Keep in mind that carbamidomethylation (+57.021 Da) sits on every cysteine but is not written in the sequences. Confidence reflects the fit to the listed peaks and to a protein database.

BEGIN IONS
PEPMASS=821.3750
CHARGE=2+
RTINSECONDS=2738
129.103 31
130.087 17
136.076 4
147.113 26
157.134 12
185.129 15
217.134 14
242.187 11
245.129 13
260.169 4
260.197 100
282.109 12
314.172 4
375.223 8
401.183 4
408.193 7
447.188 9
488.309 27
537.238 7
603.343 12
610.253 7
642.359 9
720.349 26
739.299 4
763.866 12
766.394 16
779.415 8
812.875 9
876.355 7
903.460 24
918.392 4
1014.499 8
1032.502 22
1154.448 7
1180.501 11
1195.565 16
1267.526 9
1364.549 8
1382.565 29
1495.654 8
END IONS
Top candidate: DSPFYQ[Deamidated]HYDLDLK [very high, 99%]
Modifications: deamidation on Q6; Calculated monoisotopic mass: 1640.7359 Da; Error: -0.2 ppm; Explained intensity: 88%; Species: Homo sapiens; Measured neutral mass: 1640.735 Da
Fragment ions: {"147.11": "y1 +K", "260.20": "y2 +L", "375.22": "y3 +D", "488.31": "y4 +L", "603.34": "y5 +D", "766.39": "y6 +Y", "903.46": "y7 +H", "1032.50": "y8 +Q[Deamidated]", "1195.57": "y9 +Y", "720.35": "y11(2+) +PF", "763.87": "y12(2+) +S", "447.19": "b4", "610.25": "b5 +Y", "739.30": "b6 +Q[Deamidated]", "876.36": "b7 +H", "1154.45": "b9 +YD", "1267.53": "b10 +L", "1382.57": "b11 +D", "1495.65": "b12 +L", "129.10": "y1-18", "130.09": "y1-17", "242.19": "y2-18", "1014.50": "y8-18", "282.11": "b3-18", "1364.55": "b11-18", "812.88": "prec-17(2+)", "217.13": "int(PF-28)", "245.13": "int(PF)", "408.19": "int(PFY)", "537.24": "int(PFYQ[Deamidated])", "136.08": "imm(Y)"}

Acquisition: Organism: Homo sapiens. Proteins were digested with trypsin. Frag. method: HCD.